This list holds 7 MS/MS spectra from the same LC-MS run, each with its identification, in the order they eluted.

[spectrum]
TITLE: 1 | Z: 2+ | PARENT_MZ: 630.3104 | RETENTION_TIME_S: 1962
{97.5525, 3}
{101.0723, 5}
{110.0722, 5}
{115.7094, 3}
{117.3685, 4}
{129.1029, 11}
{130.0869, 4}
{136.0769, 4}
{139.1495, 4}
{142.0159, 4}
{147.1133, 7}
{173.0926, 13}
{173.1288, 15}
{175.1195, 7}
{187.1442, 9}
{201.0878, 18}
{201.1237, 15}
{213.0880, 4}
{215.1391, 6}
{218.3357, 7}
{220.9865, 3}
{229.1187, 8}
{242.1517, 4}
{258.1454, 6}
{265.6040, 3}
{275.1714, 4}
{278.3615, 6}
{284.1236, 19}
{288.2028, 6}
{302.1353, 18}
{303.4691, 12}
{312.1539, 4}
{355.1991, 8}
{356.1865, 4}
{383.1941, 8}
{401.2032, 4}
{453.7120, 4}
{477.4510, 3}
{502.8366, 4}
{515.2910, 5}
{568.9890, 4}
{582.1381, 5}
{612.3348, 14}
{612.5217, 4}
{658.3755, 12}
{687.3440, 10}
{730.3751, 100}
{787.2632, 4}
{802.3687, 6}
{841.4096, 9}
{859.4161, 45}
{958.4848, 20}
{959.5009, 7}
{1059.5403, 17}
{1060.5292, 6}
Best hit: AETVEPSEEIR (almost certain, 99%)
Matched peaks:
175.12	y1
288.20	y2
730.38	y6
859.42	y7
958.48	y8
1059.54	y9
201.09	b2
302.14	b3
401.20	b4
841.41	y7-H2O
284.12	b3-H2O
383.19	b4-H2O
173.09	a2
173.13	int TV-CO
201.12	int TV
229.12	int VE

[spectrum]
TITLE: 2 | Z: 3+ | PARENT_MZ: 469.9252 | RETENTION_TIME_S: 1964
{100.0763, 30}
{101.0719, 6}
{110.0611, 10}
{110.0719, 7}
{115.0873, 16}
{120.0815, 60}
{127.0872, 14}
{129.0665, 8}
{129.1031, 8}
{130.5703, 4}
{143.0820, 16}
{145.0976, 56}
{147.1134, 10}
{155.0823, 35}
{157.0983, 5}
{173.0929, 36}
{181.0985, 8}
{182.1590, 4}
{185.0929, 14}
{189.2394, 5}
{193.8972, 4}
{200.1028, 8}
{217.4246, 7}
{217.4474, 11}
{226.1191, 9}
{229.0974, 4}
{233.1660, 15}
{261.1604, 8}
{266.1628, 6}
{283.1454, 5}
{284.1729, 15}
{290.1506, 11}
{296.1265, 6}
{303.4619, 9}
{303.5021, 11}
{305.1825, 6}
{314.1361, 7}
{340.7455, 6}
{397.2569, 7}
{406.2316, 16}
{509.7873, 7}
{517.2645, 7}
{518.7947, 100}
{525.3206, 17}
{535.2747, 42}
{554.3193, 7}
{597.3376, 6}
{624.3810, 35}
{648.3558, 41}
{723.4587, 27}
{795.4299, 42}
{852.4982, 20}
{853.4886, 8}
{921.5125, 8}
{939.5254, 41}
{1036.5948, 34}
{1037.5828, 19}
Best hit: ATAGAPSEVVQLHK (almost certain, 99%)
Matched peaks:
147.11	y1
284.17	y2
397.26	y3
525.32	y4
624.38	y5
723.46	y6
852.50	y7
939.53	y8
1036.59	y9
518.79	y9++
554.32	y10++
173.09	b2
129.10	y1-H2O
266.16	y2-H2O
921.51	y8-H2O
509.79	y9-H2O++
155.08	b2-H2O
226.12	b3-H2O
283.15	b4-H2O
145.10	a2
129.07	int AG
157.10	int PS-CO
185.09	int PS
200.10	int AGA
296.13	int PSE-H2O
314.14	int PSE
101.07	imm. Q
110.07	imm. H
Probably co-isolated: AAFLETSAK, charge 2, m/z 469.25; its peaks: b2 143.08, b3 290.15, y3 305.18, y4 406.23, y5 535.27, y6 648.36, y7 795.43

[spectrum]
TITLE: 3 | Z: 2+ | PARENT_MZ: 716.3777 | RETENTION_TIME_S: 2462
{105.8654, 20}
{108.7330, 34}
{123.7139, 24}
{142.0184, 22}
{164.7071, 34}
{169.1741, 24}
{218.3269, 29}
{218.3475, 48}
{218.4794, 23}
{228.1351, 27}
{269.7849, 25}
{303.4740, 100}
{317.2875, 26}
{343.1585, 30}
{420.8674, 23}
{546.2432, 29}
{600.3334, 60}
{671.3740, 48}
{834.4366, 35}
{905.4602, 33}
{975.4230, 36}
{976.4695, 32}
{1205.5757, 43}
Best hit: LLDNAAYAPEVQK (highly likely, 90%)
Matched peaks:
600.33	y5
671.37	y6
834.44	y7
905.46	y8
1205.58	y11
343.16	int LDN

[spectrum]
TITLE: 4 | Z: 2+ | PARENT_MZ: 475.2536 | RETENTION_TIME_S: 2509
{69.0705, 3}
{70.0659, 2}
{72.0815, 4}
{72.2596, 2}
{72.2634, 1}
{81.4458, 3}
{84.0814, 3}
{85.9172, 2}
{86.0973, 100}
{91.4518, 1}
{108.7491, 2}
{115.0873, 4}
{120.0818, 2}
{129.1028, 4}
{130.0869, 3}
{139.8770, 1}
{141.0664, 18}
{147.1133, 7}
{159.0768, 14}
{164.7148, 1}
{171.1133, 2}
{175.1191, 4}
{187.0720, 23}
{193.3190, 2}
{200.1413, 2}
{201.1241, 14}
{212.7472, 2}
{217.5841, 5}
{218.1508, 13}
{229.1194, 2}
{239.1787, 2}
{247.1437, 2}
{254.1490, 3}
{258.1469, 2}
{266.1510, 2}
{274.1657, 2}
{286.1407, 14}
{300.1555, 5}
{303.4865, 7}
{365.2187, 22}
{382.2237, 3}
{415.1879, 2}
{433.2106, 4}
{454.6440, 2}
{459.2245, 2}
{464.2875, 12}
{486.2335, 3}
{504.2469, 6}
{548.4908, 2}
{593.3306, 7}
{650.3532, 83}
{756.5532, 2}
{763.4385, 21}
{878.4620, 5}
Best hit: ADIGEVFAK (almost certain, 99%)
Matched peaks:
147.11	y1
218.15	y2
365.22	y3
464.29	y4
593.33	y5
650.35	y6
763.44	y7
382.22	y7++
878.46	y8
187.07	b2
300.16	b3
129.10	y1-H2O
130.09	y1-NH3
200.14	y2-H2O
201.12	y2-NH3
159.08	a2
171.11	int IG
229.12	int DI
247.14	int VF
286.14	int DIG
433.21	int GEVF
72.08	imm. V
84.08	imm. K-NH3
86.10	imm. L/I
120.08	imm. F

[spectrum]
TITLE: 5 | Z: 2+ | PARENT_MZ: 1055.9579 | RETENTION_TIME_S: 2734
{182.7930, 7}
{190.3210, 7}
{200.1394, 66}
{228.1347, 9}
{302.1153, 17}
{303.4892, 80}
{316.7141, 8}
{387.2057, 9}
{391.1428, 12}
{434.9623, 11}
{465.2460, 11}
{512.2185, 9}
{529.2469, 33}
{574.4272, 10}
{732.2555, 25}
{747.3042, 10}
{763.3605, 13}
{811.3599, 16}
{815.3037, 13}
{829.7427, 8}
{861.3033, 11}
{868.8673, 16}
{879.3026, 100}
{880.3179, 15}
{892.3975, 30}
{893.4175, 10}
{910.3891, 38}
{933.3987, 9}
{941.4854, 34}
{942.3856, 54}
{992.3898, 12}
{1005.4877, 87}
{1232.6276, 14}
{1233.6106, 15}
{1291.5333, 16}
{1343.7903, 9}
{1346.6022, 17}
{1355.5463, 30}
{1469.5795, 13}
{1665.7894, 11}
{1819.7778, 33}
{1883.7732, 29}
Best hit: NIPGM[+15.9949]LNPHELPEDM[+15.9949]QDE (highly likely, 90%)
Matched peaks:
391.14	y3
879.30	y7
992.39	y8
1355.55	y11
1469.58	y12
1883.77	y16
942.39	y16++
228.13	b2
529.25	b5
1232.63	b11
815.30	y7-CH4SO
861.30	y7-H2O
1819.78	y16-CH4SO
910.39	y16-CH4SO++
933.40	y16-H2O++
465.25	b5-CH4SO
512.22	b5-NH3
200.14	a2
302.12	int PGM[+15.9949]
732.26	int PEDM[+15.9949]QD

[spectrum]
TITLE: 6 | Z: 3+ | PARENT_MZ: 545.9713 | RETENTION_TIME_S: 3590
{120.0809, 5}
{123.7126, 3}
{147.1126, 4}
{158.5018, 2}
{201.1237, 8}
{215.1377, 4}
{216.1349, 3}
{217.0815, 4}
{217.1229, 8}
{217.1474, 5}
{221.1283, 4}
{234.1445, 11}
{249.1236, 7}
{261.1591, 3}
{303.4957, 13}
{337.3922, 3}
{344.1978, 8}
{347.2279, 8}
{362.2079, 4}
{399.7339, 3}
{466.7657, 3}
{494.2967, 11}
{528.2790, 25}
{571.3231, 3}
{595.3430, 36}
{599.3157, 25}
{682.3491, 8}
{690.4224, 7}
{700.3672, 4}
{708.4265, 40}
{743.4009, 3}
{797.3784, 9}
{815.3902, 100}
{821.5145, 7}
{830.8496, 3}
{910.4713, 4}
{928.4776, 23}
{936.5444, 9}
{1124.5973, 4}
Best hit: RIEEATDILTFLSK (almost certain, 99%)
Matched peaks:
147.11	y1
234.14	y2
347.23	y3
494.30	y4
595.34	y5
708.43	y6
821.51	y7
936.54	y8
528.28	b4
599.32	b5
700.37	b6
815.39	b7
928.48	b8
216.13	y2-H2O
690.42	y6-H2O
682.35	b6-H2O
797.38	b7-H2O
910.47	b8-H2O
1124.60	b10-H2O
571.32	a5
201.12	int LS
215.14	int LT
217.08	int TD
221.13	int TF-CO
249.12	int TF
261.16	int FL
344.20	int LTF-H2O
362.21	int LTF
120.08	imm. F

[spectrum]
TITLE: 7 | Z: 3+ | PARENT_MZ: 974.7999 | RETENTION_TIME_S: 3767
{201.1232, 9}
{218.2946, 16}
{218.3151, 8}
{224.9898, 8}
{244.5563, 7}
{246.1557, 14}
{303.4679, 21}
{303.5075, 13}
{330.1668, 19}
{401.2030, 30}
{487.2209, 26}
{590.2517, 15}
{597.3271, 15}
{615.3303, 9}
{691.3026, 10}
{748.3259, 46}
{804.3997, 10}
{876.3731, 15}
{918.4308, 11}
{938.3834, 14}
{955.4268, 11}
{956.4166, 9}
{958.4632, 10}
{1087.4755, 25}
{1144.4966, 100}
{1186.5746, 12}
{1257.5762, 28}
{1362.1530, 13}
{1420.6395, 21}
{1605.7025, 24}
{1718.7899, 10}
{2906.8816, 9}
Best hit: SIEALTLDDM[+15.9949]VLGQYLGNPQGTNDDAR (almost certain, 99%)
Matched peaks:
246.16	y2
590.25	y5
691.30	y6
748.33	y7
876.37	y8
487.22	y9++
1087.48	y10
1144.50	y11
1257.58	y12
1420.64	y13
1605.70	y15
1718.79	y16
201.12	b2
330.17	b3
401.20	b4
615.33	b6
958.46	b9
955.43	y9-H2O
956.42	y9-NH3
597.33	b6-H2O
1186.57	b11-H2O

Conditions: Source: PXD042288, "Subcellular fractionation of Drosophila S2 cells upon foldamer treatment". The sample originates from Drosophila melanogaster. Sample conditions: material: cultured cells; medium: Schneider's Drosophila medium; time: 48 h. Proteolytic enzyme: trypsin. Data were collected with HCD fragmentation on Q Exactive HF.